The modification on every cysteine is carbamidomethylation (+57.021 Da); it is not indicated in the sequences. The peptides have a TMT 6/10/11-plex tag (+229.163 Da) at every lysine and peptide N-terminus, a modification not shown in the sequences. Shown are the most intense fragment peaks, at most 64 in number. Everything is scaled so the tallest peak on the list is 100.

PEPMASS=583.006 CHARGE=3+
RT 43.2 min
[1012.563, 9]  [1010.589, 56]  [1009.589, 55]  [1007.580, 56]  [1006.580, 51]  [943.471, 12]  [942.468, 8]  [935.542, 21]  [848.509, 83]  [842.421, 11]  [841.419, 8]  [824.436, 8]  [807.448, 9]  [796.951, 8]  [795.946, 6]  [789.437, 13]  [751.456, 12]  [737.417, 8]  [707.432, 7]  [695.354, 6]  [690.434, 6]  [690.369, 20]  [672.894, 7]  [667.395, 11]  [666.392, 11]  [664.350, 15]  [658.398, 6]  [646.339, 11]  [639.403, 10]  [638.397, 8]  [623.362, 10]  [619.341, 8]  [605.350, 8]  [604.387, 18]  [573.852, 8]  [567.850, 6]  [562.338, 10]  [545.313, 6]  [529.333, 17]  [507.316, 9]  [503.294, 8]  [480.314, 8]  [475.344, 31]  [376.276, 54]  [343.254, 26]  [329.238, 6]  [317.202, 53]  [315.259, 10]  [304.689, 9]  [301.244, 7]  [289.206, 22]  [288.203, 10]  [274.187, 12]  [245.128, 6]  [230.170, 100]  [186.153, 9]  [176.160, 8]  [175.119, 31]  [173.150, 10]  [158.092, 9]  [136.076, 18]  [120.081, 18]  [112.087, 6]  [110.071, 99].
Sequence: YSRPGTQLLVEVR 0.90
Modifications: only the fixed ones; Calculated monoisotopic mass: 1745.9991 Da; Bonds covered: 4 of 12; Protein match: Aminomethyltransferase, mitochondrial (Amt, Q8CFA2); Position in protein: 369-381; Organism: Mus musculus; Measured neutral mass: 1745.996 Da
Explained peaks:
[1012.563, 9][unknown]  [1010.589, 56][unknown]  [1009.589, 55][unknown]  [1007.580, 56][unknown]  [1006.580, 51][unknown]  [943.471, 12][unknown]  [942.468, 8][unknown]  [935.542, 21][unknown]  [848.509, 83][unknown]  [842.421, 11][unknown]  [841.419, 8][unknown]  [824.436, 8][unknown]  [807.448, 9][unknown]  [796.951, 8][unknown]  [795.946, 6][unknown]  [789.437, 13][unknown]  [751.456, 12][unknown]  [737.417, 8][b11++]  [707.432, 7][unknown]  [695.354, 6][unknown]  [690.434, 6][unknown]  [690.369, 20][unknown]  [672.894, 7][b10++]  [667.395, 11][unknown]  [666.392, 11][unknown]  [664.350, 15][unknown]  [658.398, 6][unknown]  [646.339, 11][unknown]  [639.403, 10][unknown]  [638.397, 8][unknown]  [623.362, 10][b9++]  [619.341, 8][b3-NH3]  [605.350, 8][unknown]  [604.387, 18][unknown]  [573.852, 8][unknown]  [567.850, 6][unknown]  [562.338, 10][unknown]  [545.313, 6][unknown]  [529.333, 17][unknown]  [507.316, 9][unknown]  [503.294, 8][unknown]  [480.314, 8][unknown]  [475.344, 31][unknown]  [376.276, 54][unknown]  [343.254, 26][unknown]  [329.238, 6][unknown]  [317.202, 53][unknown]  [315.259, 10][unknown]  [304.689, 9][unknown]  [301.244, 7][unknown]  [289.206, 22][unknown]  [288.203, 10][unknown]  [274.187, 12][y2]  [245.128, 6][unknown]  [230.170, 100][tag ion]  [186.153, 9][unknown]  [176.160, 8][unknown]  [175.119, 31][y1]  [173.150, 10][unknown]  [158.092, 9][y1-NH3]  [136.076, 18][imm Y]  [120.081, 18][unknown]  [112.087, 6][imm R-NH3]  [110.071, 99][unknown].

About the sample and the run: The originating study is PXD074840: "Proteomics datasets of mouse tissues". Sampled organism(s): Mus musculus. Sample details: strain: C57BL/6N; sex: male and female mixed in TMT set. Proteins were digested with trypsin. These are HCD spectra acquired on Orbitrap Exploris 240.